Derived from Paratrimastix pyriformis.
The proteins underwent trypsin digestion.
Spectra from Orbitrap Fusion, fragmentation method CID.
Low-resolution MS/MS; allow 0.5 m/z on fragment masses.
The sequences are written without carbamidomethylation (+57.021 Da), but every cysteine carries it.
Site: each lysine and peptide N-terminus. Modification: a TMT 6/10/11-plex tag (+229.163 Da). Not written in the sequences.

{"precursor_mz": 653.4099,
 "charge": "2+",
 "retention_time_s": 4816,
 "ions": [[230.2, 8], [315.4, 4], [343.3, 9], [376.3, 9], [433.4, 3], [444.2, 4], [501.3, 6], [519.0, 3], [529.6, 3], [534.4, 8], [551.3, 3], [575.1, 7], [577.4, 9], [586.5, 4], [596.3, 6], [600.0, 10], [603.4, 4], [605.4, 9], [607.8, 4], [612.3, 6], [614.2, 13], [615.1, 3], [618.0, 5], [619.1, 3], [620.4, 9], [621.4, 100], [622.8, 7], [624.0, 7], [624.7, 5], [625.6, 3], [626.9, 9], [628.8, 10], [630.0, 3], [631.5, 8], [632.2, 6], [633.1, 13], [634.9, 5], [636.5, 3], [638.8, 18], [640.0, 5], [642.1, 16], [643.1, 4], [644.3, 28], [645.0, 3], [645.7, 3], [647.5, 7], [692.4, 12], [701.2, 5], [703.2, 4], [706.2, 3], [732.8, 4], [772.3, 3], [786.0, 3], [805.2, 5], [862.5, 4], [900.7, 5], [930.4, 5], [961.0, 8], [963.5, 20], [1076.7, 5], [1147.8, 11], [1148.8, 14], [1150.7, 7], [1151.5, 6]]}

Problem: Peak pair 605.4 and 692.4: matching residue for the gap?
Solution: The spacing of 87.0 matches serine (S), whose residue mass is 87.0.

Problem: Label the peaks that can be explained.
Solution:
376.3 y1 +K
534.4 y3 +GT
605.4 y4 +A
692.4 y5 +S
862.5 y7 +GL
963.5 y8 +T
343.3 b1 +L
444.2 b2 +T
501.3 b3 +G
596.3 b4-H2O
315.4 a1
644.3 p-H2O²⁺

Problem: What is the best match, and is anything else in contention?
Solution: LTGLSAGTK
P(correct): 99%

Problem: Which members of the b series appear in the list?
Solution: b1, b2 and b3.

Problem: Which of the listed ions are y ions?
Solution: y1, y3, y4, y5, y7 and y8.

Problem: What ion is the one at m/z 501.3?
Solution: It is b3 at m/z 501.3: the first 3 residues (LTG), charge 1+.

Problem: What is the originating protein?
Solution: Cadherin-like beta-sandwich-like domain-containing protein (PAPYR_7943, A0ABQ8UBR7), residues 624 to 632.